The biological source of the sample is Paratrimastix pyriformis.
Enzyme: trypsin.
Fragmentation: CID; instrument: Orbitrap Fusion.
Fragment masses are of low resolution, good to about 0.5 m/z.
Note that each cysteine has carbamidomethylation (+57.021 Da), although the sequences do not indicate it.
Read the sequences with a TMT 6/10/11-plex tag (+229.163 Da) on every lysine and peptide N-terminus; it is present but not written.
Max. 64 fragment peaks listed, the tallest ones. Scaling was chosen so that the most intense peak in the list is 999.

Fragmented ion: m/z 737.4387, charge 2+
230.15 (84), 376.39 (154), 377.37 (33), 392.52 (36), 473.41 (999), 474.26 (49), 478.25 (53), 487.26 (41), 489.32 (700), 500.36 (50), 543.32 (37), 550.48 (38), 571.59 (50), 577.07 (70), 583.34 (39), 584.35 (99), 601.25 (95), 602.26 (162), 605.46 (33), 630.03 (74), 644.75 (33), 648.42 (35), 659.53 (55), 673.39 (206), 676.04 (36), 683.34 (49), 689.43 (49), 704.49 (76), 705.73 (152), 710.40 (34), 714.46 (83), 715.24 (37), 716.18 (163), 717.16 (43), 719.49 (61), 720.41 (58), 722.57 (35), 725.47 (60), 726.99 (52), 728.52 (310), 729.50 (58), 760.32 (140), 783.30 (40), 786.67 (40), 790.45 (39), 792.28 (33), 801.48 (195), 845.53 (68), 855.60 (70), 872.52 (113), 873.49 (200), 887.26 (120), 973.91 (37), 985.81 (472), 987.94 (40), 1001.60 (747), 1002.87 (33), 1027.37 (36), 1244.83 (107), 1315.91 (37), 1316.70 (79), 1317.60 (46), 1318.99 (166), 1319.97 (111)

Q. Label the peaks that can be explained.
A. 376.39 is y1, 377.37 is y1 M+1, 473.41 is y2, 474.26 is y2 M+1, 489.32 is b3, 583.34 is y3-H2O, 584.35 is b4-H2O or y3-NH3, 601.25 is y3, 602.26 is b4, 673.39 is b5, 714.46 is y4, 728.52 is prec-H2O²⁺, 760.32 is b6, 801.48 is y5, 845.53 is a7, 872.52 is y6, 873.49 is b7, 985.81 is y7, 1001.60 is b8

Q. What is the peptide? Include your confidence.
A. SGDLASLQPK [99%]

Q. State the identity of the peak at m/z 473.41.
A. What appears at m/z 473.41 is y2, namely the last 2 residues (PK), charge 1+.

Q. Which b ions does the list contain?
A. b3, b4, b5, b6, b7 and b8.

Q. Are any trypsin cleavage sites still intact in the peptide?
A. No missed cleavages.

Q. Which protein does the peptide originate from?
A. O-phosphoseryl-tRNA(Sec) selenium transferase (PAPYR_10362, A0ABQ8U7Y9), residues 98 to 107.